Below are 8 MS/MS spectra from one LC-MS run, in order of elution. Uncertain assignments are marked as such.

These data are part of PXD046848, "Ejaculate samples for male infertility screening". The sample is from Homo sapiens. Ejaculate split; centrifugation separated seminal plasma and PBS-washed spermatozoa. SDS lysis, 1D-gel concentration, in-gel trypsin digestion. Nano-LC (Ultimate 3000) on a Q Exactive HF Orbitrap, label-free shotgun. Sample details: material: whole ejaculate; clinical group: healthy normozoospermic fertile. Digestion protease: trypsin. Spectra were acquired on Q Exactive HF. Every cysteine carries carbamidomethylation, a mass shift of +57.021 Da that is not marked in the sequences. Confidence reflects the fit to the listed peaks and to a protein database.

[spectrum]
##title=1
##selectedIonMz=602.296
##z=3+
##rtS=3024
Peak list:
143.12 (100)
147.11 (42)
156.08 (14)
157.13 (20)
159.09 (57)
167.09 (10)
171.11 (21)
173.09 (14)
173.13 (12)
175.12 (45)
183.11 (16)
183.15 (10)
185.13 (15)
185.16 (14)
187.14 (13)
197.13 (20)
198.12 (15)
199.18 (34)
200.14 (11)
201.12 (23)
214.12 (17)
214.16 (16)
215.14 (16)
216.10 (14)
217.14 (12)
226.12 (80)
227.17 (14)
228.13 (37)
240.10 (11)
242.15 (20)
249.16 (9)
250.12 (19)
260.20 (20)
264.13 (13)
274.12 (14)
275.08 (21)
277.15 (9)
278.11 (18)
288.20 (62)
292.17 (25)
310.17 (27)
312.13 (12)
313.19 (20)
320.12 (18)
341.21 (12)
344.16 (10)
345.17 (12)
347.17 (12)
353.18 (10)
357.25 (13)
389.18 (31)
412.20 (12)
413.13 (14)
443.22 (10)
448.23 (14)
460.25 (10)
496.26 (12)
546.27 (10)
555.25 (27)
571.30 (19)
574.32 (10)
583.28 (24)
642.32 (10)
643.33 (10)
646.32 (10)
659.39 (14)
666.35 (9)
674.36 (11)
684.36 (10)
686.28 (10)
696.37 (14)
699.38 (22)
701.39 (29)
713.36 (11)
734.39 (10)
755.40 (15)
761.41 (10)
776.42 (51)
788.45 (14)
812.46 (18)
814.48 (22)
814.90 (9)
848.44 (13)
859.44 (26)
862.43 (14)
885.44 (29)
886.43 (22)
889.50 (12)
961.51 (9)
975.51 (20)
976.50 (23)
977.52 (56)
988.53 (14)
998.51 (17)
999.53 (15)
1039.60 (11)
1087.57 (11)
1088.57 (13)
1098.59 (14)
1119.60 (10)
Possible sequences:
- DKSSHMFIYISWYK	confident, 99%
Protein match: Epididymal secretory protein E3-beta (EDDM3B, P56851)
Observed mass: 1803.866 Da
Order not shown by the fragments: D1-H5, F7-I8
Explained peaks: y1 +K 147.11, y2 +Y 310.17, y3 +W 496.26, y4 +S 583.28, y5 +I 696.37, y6 +Y 859.44, y8 +FI 1119.60, b5 555.25, b6 +M 686.28, y2-18 292.17, b2-18 226.12, b11-18^2 646.32, Imm-W 159.09

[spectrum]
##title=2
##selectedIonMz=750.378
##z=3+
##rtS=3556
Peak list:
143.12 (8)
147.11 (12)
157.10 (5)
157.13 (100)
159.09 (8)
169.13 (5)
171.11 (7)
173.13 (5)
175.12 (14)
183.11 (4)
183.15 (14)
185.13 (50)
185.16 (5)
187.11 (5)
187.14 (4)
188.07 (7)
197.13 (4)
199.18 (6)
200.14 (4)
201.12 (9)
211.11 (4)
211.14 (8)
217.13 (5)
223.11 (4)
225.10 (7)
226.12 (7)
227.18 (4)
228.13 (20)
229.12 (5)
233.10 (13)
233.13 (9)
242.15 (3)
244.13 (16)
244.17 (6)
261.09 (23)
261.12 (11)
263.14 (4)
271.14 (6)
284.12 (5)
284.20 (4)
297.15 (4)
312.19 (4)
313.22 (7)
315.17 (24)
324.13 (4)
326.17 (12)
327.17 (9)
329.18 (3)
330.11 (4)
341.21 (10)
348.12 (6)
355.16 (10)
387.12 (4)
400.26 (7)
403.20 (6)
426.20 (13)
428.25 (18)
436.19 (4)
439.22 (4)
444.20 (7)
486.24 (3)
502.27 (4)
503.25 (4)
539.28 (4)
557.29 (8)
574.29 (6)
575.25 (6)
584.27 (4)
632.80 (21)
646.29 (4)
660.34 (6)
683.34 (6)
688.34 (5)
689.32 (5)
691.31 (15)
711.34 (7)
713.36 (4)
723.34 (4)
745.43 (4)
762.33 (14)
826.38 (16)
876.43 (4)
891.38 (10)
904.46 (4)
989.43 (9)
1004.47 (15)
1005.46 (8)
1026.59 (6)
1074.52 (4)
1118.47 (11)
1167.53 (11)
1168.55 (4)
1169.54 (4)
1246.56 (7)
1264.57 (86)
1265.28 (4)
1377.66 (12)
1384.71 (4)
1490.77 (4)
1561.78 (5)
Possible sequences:
- AIMESGVAIIPYLEAHDYEK	confident, 99%
Protein match: Carboxylesterase 5A (CES5A, Q6NT32)
Observed mass: 2248.112 Da
Order not shown by the fragments: A1-I2, M3-V7, E14-A15, H16-D17, Y18-E19
Explained peaks: y1 +K 147.11, y3 +YE 439.22, y5 +HD 691.31, y7 +EA 891.38, y8 +L 1004.47, y9 +Y 1167.53, y9^2 584.27, y10 +P 1264.57, y10^2 632.80, y11 +I 1377.66, y11^2 689.32, y12 +I 1490.77, y13 +A 1561.78, b2 +AI 185.13, b7 688.34, y3-18^2 211.11, y10-18 1246.56, a2 157.13, a7 660.34, int(SGV-18) 226.12, int(GVA) 228.13, int(SGV) 244.13, int(VAI) 284.20, int(SGVA) 315.17, int(AHD) 324.13, int(MES-18) 330.11, int(MES) 348.12, int(PYLE) 503.25, int(PYLEA) 574.29, int(PYLEAH) 711.34

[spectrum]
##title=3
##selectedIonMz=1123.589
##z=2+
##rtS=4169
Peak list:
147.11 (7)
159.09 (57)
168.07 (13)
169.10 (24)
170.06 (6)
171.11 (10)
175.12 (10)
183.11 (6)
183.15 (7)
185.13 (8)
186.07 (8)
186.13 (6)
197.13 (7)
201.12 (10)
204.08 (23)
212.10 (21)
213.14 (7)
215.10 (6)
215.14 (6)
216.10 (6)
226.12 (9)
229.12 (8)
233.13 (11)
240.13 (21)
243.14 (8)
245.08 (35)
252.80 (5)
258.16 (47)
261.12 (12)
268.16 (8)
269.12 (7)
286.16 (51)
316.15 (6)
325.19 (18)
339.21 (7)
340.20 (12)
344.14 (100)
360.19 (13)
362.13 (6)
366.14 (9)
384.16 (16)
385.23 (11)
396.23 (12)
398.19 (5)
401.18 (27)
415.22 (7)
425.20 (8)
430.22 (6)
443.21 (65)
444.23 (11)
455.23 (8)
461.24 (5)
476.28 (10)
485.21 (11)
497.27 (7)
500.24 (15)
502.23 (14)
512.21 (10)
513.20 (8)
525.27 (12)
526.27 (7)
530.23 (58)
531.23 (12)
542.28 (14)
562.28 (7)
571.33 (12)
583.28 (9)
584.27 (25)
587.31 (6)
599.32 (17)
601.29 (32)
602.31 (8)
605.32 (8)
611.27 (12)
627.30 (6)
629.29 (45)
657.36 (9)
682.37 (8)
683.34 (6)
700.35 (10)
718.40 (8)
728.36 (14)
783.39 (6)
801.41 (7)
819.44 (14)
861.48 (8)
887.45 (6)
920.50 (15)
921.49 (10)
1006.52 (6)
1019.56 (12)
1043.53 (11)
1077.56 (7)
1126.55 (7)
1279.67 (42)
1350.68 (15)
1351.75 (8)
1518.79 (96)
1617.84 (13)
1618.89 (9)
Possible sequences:
- WVDEVVPAAPYVTTLETLDK	confident, 99%
Protein match: Ethanolamine-phosphate cytidylyltransferase (PCYT2, Q99447)
Observed mass: 2245.163 Da
Order not shown by the fragments: W1-V2, P7-A9, P10-Y11, E16-D19
Explained peaks: y1 +K 147.11, y5 605.32, y6 +L 718.40, y7 +T 819.44, y8 +T 920.50, y9 +V 1019.56, y11 +PY 1279.67, y14 +PAA 1518.79, b2 +WV 286.16, b3 +D 401.18, b4 +E 530.23, b5 +V 629.29, b6 +V 728.36, y5-18 587.31, b4-18 512.21, b5-18 611.27, a2 258.16, a4 502.23, int(PAA) 240.13, int(VPA) 268.16, int(VDE) 344.14, int(PYV) 360.19, int(VDEV) 443.21, int(PYVT) 461.24, int(PAAPYV) 599.32, Imm-W 159.09

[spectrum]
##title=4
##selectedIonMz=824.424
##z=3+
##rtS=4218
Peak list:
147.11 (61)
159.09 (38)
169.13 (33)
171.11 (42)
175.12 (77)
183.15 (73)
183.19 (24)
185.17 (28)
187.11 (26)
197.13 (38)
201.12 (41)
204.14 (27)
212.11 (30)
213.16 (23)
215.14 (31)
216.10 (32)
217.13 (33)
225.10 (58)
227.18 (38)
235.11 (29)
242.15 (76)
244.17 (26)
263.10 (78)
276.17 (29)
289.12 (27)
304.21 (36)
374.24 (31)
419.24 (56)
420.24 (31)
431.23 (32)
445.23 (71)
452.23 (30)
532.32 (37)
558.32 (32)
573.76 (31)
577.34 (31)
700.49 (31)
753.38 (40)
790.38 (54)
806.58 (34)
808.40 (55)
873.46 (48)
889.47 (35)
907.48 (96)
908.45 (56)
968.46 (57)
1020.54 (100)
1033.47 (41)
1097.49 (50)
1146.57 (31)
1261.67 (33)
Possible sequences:
- SHINPTGTVLLQLENTMQM(ox)SLK	possible, 55%
- SHINPTGTVLLQLENTM(ox)QMSLK	unlikely, 30%
Localization is not certain.
Protein match: Alpha-galactosidase A (GLA, P06280)
Observed mass: 2470.250 Da
Explained peaks, taking the likeliest candidate: y1 +K 147.11, y6 753.38, y8 +NT 968.46, y9 +E 1097.49, b2 +SH 225.10, b4 +IN 452.23, b8 808.40, b9 +V 907.48, b10 +L 1020.54, b12 +LQ 1261.67, b8-18 790.38, b9-18 889.47, b9-18^2 445.23, b11-18^2 558.32

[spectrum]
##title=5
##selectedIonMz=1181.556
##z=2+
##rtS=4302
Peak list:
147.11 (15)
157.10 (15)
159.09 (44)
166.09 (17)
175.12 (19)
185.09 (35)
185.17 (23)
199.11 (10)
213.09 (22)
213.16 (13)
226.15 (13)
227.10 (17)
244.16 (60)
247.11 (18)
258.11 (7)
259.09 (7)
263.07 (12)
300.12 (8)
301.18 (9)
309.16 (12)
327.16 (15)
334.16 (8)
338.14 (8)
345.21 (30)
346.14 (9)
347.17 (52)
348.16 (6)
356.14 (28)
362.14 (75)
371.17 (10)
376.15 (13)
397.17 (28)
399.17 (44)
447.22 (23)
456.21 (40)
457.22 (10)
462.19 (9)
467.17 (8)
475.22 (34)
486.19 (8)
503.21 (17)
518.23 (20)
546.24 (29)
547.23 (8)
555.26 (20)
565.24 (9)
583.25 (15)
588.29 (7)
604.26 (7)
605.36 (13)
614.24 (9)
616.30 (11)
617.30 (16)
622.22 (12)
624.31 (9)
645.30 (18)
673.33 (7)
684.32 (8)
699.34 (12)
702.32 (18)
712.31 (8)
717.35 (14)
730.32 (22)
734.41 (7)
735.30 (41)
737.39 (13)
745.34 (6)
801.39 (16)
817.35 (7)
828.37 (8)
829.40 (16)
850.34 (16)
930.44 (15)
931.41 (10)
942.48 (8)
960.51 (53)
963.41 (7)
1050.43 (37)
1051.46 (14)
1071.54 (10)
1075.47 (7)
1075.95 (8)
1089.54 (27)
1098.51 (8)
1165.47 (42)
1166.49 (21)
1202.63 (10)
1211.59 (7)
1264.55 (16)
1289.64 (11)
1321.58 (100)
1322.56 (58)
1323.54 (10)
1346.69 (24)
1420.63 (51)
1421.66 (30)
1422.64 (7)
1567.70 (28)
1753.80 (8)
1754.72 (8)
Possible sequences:
- IVPSPDWFVGVDSLDLCDGDR	confident, 99%
Protein match: Spondin-2 (SPON2, Q9BUD6)
Observed mass: 2361.097 Da
Order not shown by the fragments: I1-V2, P3-D6, G19-D20
Explained peaks: y1 +R 175.12, y3 +GD 347.17, y4 +D 462.19, y5 +C 622.22, y6 +L 735.30, y7 +D 850.34, y8 +L 963.41, y9 +S 1050.43, y10 +D 1165.47, y10^2 583.25, y11 +V 1264.55, y12 +G 1321.58, y13 +V 1420.63, y14 +F 1567.70, y15 +W 1753.80, y19^2 1075.47, b2 +IV 213.16, b8 942.48, a2 185.17, int(SPD) 300.12, int(PSPD) 397.17, int(PDW) 399.17, int(PDWFV) 645.30, int(PDWFVG) 702.32, int(PSPDWF) 730.32, Imm-W 159.09

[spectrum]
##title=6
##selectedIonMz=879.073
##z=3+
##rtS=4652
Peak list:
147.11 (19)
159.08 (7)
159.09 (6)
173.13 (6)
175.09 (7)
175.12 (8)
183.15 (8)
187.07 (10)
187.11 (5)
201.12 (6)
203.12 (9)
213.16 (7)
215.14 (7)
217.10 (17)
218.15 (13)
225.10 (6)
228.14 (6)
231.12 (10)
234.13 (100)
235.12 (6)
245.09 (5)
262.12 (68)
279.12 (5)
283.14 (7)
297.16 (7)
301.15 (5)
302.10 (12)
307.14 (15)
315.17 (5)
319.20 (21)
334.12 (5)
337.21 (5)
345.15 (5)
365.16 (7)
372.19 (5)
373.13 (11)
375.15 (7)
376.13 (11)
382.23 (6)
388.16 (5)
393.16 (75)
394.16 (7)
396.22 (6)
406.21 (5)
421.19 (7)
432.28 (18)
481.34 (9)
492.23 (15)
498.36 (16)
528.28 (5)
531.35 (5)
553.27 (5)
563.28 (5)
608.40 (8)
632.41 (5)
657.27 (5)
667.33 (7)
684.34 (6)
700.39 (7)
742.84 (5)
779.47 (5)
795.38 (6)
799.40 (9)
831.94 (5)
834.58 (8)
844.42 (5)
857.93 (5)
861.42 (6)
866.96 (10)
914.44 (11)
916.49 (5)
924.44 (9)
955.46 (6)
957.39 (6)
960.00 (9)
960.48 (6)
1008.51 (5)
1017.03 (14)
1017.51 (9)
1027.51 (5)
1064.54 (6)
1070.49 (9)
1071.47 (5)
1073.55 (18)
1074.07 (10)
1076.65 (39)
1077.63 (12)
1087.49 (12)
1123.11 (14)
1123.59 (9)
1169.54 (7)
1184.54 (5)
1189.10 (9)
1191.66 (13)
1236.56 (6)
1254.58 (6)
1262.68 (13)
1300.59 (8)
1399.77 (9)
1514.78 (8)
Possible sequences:
- GEDAIAACFLINCLYEQNFVCK	probable, 90%
Protein match: Kunitz-type protease inhibitor 1 (SPINT1, O43278)
Observed mass: 2634.197 Da
Order not shown by the fragments: G1-E2, I5-L14
Explained peaks: y1 +K 147.11, y2 +C 307.14, y3 +V 406.21, y4 +F 553.27, y5 +N 667.33, y6 +Q 795.38, y7 +E 924.44, y8 +Y 1087.49, b2 +GE 187.07, b3 +D 302.10, b4 +A 373.13, a2 159.08

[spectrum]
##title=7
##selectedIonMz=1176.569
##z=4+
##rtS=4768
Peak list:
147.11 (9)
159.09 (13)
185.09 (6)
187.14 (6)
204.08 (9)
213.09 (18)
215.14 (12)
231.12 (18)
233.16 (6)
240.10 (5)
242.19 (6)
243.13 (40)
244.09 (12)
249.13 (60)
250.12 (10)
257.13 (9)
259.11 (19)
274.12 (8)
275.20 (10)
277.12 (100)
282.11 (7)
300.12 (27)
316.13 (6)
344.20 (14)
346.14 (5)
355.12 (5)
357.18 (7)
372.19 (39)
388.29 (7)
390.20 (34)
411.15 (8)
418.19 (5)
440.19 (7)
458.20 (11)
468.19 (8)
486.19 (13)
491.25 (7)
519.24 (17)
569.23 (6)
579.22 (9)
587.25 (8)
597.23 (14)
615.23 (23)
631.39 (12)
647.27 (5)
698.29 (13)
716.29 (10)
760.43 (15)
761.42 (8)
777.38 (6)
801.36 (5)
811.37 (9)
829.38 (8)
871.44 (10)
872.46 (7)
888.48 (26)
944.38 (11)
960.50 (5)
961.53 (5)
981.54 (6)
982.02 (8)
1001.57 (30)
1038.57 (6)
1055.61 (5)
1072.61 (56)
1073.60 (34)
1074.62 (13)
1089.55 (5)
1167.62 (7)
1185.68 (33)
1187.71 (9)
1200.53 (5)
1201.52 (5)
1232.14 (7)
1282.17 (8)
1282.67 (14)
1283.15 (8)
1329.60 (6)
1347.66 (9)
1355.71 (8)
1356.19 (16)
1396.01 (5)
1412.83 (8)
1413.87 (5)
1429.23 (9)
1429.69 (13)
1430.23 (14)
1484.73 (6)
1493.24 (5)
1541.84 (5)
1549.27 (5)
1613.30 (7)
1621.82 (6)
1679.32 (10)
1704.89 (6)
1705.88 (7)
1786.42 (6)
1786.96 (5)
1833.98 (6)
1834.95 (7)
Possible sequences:
- EFLEPDSWETLDQQQFFTEEELKEYENIIALQENELKK	confident, 99%
Protein match: Nucleobindin-2 (NUCB2, P80303)
Observed mass: 4702.247 Da
Order not shown by the fragments: E1-F2, P5-Q14, T18-L22, N27-I28, N34-E35
Explained peaks: y1 +K 147.11, y2 +K 275.20, y3 +L 388.29, y5 +NE 631.39, y6 +E 760.43, y7 +Q 888.48, y8 +L 1001.57, y9 +A 1072.61, y10 +I 1185.68, y12 +NI 1412.83, y13 +E 1541.84, y14 +Y 1704.89, y15 +E 1833.98, y16^2 +K 981.54, y21^2 1282.17, y22^2 +F 1355.71, y23^2 +F 1429.23, y24^2 +Q 1493.24, b2 +EF 277.12, b3 +L 390.20, b4 +E 519.24, y7-17 871.44, y24-17^2 1484.73, b2-18 259.11, b3-18 372.19, b11-18 1329.60, a2 249.13, a4 491.25, int(PD-28) 185.09, int(TL-28) 187.14, int(PD) 213.09, int(TL) 215.14, int(LK) 242.19, int(LE) 243.13, int(DQ) 244.09, int(QQ) 257.13, int(PDS-18) 282.11, int(PDS) 300.12, int(WE) 316.13, int(LDQ) 357.18, int(PDSWET) 716.29, Imm-W 159.09, y21^2 isotope 1282.67

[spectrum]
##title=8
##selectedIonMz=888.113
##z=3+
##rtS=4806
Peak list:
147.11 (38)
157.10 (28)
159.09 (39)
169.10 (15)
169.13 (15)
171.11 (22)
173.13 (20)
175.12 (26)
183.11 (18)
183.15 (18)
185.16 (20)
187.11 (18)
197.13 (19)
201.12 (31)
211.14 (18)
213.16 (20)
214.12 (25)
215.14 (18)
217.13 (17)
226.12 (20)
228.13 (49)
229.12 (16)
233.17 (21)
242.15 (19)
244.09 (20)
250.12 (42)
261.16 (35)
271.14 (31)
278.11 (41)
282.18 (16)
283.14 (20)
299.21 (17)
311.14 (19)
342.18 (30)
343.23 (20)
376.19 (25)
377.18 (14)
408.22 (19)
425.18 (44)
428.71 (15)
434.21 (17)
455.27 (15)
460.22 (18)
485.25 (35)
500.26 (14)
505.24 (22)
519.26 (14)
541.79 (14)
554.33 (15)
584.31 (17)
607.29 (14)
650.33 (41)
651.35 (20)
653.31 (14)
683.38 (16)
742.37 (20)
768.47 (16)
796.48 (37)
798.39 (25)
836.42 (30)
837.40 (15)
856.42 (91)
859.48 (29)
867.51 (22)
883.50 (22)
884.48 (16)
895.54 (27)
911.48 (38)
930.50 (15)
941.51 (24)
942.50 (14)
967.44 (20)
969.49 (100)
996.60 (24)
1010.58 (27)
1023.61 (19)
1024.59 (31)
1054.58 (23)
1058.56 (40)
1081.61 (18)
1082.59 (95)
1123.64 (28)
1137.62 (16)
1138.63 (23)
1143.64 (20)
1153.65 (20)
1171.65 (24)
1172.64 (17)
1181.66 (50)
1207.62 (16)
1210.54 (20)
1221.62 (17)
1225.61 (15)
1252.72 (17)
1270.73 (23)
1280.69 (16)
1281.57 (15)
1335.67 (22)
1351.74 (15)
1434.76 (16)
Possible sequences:
- LRDDIENLLVVTANEMWNQFNK	confident, 99%
Protein match: Tektin-3 (TEKT3, Q9BXF9)
Observed mass: 2661.317 Da
Order not shown by the fragments: L1-R2, I5-E6, V11-T12, N14-E15, N18-Q19
Explained peaks: y1 +K 147.11, y2 +N 261.16, y3 +F 408.22, y5 +NQ 650.33, y6 +W 836.42, y7 +M 967.44, y9 +NE 1210.54, y10 +A 1281.57, y20^3 798.39, b4 500.26, b6 +IE 742.37, b7 +N 856.42, b7^2 428.71, b8 +L 969.49, b8^2 485.25, b9 +L 1082.59, b9^2 541.79, b10 +V 1181.66, y4-17 519.26, a8 941.51, a10 1153.65, Imm-W 159.09